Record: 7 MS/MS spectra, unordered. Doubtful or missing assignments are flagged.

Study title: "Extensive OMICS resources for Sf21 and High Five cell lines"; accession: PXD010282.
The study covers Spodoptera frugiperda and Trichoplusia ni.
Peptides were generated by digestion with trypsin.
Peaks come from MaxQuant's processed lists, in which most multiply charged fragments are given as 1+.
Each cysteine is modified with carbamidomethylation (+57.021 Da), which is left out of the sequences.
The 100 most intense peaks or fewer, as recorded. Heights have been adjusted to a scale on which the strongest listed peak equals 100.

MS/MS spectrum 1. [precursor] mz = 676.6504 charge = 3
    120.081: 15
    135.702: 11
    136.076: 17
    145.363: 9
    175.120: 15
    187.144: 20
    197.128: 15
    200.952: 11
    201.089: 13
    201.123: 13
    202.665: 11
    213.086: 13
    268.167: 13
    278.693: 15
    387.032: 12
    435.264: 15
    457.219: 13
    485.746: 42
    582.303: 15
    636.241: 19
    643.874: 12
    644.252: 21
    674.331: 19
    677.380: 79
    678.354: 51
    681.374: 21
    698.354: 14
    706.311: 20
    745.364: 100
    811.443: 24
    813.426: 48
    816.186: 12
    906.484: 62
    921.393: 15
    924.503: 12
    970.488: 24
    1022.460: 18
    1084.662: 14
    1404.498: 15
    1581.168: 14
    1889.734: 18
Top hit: ITAEPSTQDDPQYM(+15.99)FLR (confidence 90%)
Peak annotations: 120.081 = immonium F | 136.076 = immonium Y | 175.120 = y_1 | 187.144 = a_2 | 197.128 = b_2-18 | 268.167 = b_3-18 | 435.264 = y_3 | 485.746 = y_7^2 | 582.303 = y_4 | 644.252 = internal PSTQDD | 681.374 = y_5-64 | 706.311 = y_11-18^2 | 745.364 = y_5 | 906.484 = y_7-64 | 970.488 = y_7

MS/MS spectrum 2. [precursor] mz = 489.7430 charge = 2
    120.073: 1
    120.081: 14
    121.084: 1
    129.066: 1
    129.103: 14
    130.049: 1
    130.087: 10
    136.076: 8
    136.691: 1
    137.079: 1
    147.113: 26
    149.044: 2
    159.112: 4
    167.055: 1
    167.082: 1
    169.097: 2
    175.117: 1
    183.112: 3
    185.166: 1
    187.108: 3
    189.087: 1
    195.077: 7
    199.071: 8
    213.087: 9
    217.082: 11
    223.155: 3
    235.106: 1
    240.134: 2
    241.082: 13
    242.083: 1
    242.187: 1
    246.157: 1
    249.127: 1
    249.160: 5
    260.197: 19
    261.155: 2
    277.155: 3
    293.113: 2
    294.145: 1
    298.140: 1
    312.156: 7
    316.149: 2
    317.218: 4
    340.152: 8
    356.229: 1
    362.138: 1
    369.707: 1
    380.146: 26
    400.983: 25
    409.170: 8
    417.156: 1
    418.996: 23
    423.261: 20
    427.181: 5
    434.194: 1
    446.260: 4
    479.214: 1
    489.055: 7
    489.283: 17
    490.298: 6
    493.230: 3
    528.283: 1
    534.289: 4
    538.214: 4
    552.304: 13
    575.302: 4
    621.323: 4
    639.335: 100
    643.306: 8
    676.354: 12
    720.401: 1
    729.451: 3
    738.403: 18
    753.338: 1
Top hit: (-17.03)-QEVSELYK (confidence 90%); else (-17.03)-QEVSEYLK (confidence 10%)
Two adjacent residues could be the other way round.
Peak annotations (top candidate): 129.103 = y_1-18 | 130.087 = y_1-17 | 136.076 = immonium Y | 137.079 = immonium Y M+1 | 147.113 = y_1 | 159.112 = internal VS-28 | 169.097 = internal VS-18 | 187.108 = internal VS | 189.087 = internal SE-28 | 199.071 = internal SE-18 | 213.087 = a_2 | 217.082 = internal SE | 241.082 = b_2 | 249.160 = internal LY-28 | 277.155 = internal LY | 298.140 = internal EVS-18 | 312.156 = a_3 | 316.149 = internal EVS | 340.152 = b_3 | 369.707 = y_6^2 | 409.170 = b_4-18 | 423.261 = y_3 | 427.181 = b_4 | 493.230 = internal SELY | 534.289 = y_4-18 | 538.214 = b_5-18 | 552.304 = y_4 | 621.323 = y_5-18 | 639.335 = y_5 | 738.403 = y_6

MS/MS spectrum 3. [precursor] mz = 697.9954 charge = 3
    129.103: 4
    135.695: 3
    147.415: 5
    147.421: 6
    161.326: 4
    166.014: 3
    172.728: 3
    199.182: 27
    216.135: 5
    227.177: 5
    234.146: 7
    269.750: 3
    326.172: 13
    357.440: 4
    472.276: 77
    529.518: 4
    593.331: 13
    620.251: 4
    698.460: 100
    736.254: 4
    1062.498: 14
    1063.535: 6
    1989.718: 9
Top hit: LLDEDSKNDPENEPYVSK (confidence 60%)
Peak annotations: 129.103 = y_1-18 | 199.182 = a_2 | 216.135 = y_2-18 | 227.177 = b_2 | 234.146 = y_2 | 593.331 = y_5 | 1062.498 = y_9

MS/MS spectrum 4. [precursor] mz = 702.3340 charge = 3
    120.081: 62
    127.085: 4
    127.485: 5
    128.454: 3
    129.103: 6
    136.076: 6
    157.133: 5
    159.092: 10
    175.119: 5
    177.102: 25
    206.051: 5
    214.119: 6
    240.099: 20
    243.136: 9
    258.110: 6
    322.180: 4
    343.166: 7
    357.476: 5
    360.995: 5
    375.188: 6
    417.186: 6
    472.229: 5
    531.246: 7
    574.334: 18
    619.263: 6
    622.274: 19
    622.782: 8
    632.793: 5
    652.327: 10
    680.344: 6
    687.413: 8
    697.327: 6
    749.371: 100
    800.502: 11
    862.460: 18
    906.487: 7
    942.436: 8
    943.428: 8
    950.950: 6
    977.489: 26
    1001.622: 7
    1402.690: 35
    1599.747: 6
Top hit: GFDDKLEHWDIPYWQR (confidence 90%)
Peak annotations: 120.081 = immonium F | 136.076 = immonium Y | 159.092 = immonium W | 175.119 = y_1 | 177.102 = a_2 | 243.136 = internal LE | 375.188 = y_5^2 | 472.229 = y_3-17 | 622.274 = b_10^2 | 652.327 = y_4 | 749.371 = y_5 | 862.460 = y_6 | 942.436 = b_8 | 950.950 = y_14^2 | 977.489 = y_7

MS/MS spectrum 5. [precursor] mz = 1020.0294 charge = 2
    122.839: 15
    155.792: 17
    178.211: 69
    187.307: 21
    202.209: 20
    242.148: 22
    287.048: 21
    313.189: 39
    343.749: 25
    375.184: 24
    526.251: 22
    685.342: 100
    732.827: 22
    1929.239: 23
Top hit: QLALETIDLNKDPYFMK (confidence 60%)
Peak annotations: 242.148 = b_2 | 313.189 = b_3 | 685.342 = y_5

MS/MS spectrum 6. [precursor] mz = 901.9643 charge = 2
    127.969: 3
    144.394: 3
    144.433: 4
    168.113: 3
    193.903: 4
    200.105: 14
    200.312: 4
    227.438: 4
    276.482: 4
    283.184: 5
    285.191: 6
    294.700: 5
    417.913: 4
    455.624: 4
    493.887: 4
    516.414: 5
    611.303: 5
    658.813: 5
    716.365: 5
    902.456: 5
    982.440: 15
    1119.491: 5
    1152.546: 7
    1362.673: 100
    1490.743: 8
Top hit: AAGLQPLGLAQGDSWYR (confidence 90%)
Peak annotations: 200.105 = b_3 | 611.303 = y_4 | 982.440 = y_8 | 1152.546 = y_10 | 1362.673 = y_12 | 1490.743 = y_13

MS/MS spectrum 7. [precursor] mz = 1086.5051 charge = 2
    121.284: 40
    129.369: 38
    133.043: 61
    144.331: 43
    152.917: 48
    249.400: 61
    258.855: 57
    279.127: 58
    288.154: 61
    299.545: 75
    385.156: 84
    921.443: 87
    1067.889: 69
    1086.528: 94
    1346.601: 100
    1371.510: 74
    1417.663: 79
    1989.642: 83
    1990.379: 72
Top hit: (-17.03)-QICPTTAAMFFSVDDETKK (confidence 60%)
Peak annotations: 133.043 = immonium C(cam) | 385.156 = b_3 | 921.443 = y_8 | 1417.663 = y_12